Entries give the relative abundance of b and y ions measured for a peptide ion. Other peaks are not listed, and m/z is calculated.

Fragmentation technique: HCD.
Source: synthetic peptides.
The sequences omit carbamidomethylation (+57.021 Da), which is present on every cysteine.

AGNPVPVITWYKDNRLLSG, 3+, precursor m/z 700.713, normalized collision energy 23
129.066 30 b2
243.109 150 b3
340.162 40 b4
439.230 60 b5
659.383 20 y6
676.852 20 y11²⁺
733.394 30 y12²⁺
774.410 20 y7
782.928 10 y13²⁺
831.454 999 y14²⁺
880.988 80 y15²⁺
902.505 10 y8
929.515 669 y16²⁺
986.536 20 y17²⁺
1015.047 10 y18²⁺
1065.569 10 y9

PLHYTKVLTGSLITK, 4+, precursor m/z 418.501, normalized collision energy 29
147.113 639 y1
174.605 50 b3²⁺
181.126 60 y3²⁺
211.144 130 b2
237.668 60 y4²⁺
248.160 999 y2
281.184 40 y5²⁺
306.661 40 b5²⁺
348.203 340 b3
361.245 929 y3
370.708 50 b6²⁺
370.882 50 b10³⁺
399.892 60 b11³⁺
420.242 40 b7²⁺
474.329 310 y4
476.784 90 b8²⁺
511.266 110 b4
525.315 60 y14³⁺
527.308 100 b9²⁺
555.819 80 b10²⁺
561.361 140 y5
599.335 150 b11²⁺
612.314 140 b5
618.382 470 y6
655.877 40 b12²⁺
719.430 120 y7
740.409 60 b6
839.477 70 b7

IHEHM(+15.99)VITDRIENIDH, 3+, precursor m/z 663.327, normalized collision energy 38
156.077 999 y1
251.150 460 b2
271.104 230 y2
332.647 20 b5²⁺
380.193 220 b3
382.181 10 b6²⁺
384.188 20 y3
448.733 20 y7²⁺
489.247 30 b8²⁺
498.231 30 y4
506.246 10 y8²⁺
517.252 30 b4
613.312 30 y10²⁺
627.273 10 y5
662.846 20 y11²⁺
664.287 10 b5
740.357 20 y6
763.356 10 b6
802.896 10 b13²⁺
896.458 20 y7
1112.533 40 y9
1225.617 50 y10
1324.686 30 y11

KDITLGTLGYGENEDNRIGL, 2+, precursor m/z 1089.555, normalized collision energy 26
244.129 230 b2
357.213 490 b3
458.261 310 b4
571.345 819 b5
572.352 999 y5
628.366 240 b6
687.378 200 y6
729.414 380 b7
816.421 90 y7
842.498 809 b8
860.929 40 y16²⁺
899.520 190 b9
911.453 40 y17²⁺
930.464 330 y8
938.955 330 b17²⁺
967.995 120 y18²⁺
995.497 509 b18²⁺
1024.008 230 b19²⁺
1025.508 50 y19²⁺
1059.506 140 y9
1062.583 410 b10
1116.528 719 y10
1119.604 60 b11
1248.647 80 b12
1279.591 180 y11
1336.613 699 y12
1449.697 160 y13
1550.745 40 y14
1606.760 30 b15
1607.766 90 y15

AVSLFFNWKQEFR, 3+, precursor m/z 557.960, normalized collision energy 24
171.113 120 b2
175.119 10 y1
258.145 30 b3
322.187 30 y2
504.257 20 y7²⁺
577.791 70 y8²⁺
579.289 20 y4
651.325 210 y9²⁺
707.383 20 y5
707.867 80 y10²⁺
751.383 999 y11²⁺
800.917 20 y12²⁺
893.463 10 y6
1007.506 10 y7
1154.574 10 y8

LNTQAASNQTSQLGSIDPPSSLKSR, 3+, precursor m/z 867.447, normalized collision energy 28
175.119 30 y1
228.134 190 b2
262.151 30 y2
329.182 70 b3
387.727 50 y7²⁺
436.253 529 y8²⁺
457.241 20 b4
493.767 30 y9²⁺
528.278 30 b5
622.336 30 y12²⁺
678.878 30 y13²⁺
774.447 70 y7
786.423 20 y15²⁺
836.947 40 y16²⁺
871.500 999 y8
957.998 20 y18²⁺
986.527 120 y9
1001.514 100 y19²⁺
1029.496 20 b10
1037.032 110 y20²⁺
1072.551 170 y21²⁺
1099.611 20 y10
1136.580 60 y22²⁺
1186.643 30 y11
1187.104 60 y23²⁺
1243.664 100 y12
1356.748 50 y13
1571.839 10 y15

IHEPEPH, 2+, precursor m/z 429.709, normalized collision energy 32
156.077 450 y1
251.150 609 b2
253.130 999 y2
373.167 250 y6²⁺
380.193 340 b3
479.225 230 y4
608.267 200 y5

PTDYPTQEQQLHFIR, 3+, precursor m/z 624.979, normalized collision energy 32
175.119 190 y1
199.108 230 b2
288.203 120 y2
314.135 480 b3
435.271 320 y3
477.198 150 b4
572.330 480 y4
599.820 60 y9²⁺
650.344 170 y10²⁺
685.414 230 y5
698.870 999 y11²⁺
780.402 320 y12²⁺
813.473 200 y6
837.915 140 y13²⁺
888.439 120 y14²⁺
941.532 240 y7
1070.574 310 y8
1198.633 60 y9
1299.680 130 y10
1396.733 120 y11

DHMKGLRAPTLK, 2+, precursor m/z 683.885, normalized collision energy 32
147.113 130 y1
253.093 999 b2
260.197 50 y2
384.134 350 b3
458.297 80 y4
512.229 50 b4
529.334 30 y5
554.290 60 b10²⁺
557.842 70 y10²⁺
569.250 30 b5
610.832 130 b11²⁺
626.371 569 y11²⁺
685.436 50 y6
798.520 40 y7
855.541 440 y8
909.472 40 b8
983.636 410 y9
1107.573 40 b10
1114.677 350 y10
1220.657 50 b11

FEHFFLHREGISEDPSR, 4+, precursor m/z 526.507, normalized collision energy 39
175.119 230 y1
180.106 130 y3²⁺
262.151 140 y2
277.118 20 b2
359.204 999 y3
414.177 200 b3
434.212 20 b10³⁺
474.231 100 y4
561.246 50 b4
573.281 10 y10²⁺
603.273 40 y5
622.304 30 b9²⁺
641.810 20 y11²⁺
650.815 70 b10²⁺
690.305 50 y6
698.352 20 y12²⁺
707.357 20 b11²⁺
708.314 30 b5
771.887 30 y13²⁺
821.398 20 b6
845.421 20 y14²⁺